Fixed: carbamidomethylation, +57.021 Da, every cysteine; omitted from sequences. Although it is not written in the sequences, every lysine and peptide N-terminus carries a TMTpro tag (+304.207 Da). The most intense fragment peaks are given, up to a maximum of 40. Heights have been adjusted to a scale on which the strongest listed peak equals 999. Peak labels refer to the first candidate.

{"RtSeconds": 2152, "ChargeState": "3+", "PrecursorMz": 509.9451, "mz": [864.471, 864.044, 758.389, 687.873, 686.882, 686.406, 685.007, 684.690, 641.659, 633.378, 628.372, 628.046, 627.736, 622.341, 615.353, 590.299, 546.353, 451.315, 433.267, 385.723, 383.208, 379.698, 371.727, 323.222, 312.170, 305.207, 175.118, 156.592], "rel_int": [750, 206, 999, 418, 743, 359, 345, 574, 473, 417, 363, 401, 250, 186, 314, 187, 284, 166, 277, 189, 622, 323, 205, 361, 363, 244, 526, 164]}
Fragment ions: y1 175.118 | y7 2+ 379.698 | b4 2+ 385.723 | b1 433.267 | b2 546.353 | y5 590.299 | b3 633.378 | y7 758.389
Best candidate: QLSHPANFGPR
Assignment confidence: 0.99
Chemical formula: C62[13C]7H107N19[15N]2O18 | Monoisotopic mass: 1526.8279 Da | Share of listed intensity explained: 30% | Bonds covered: 6 of 10 | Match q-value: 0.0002 | Source protein: Small ribosomal subunit protein mS25 (MRPS25, P82663) | Observed mass: 1526.813 Da | Order taken from the database: P5-A6, N7-P10

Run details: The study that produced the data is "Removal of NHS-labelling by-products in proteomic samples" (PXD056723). The study covers Homo sapiens and Bos taurus. Experimental condition: strain: Expi293; material: cell line tryptic peptides; treatment: Tris quench. Protein digestion was performed with trypsin. Instrument: Orbitrap Ascend (fragmentation by HCD).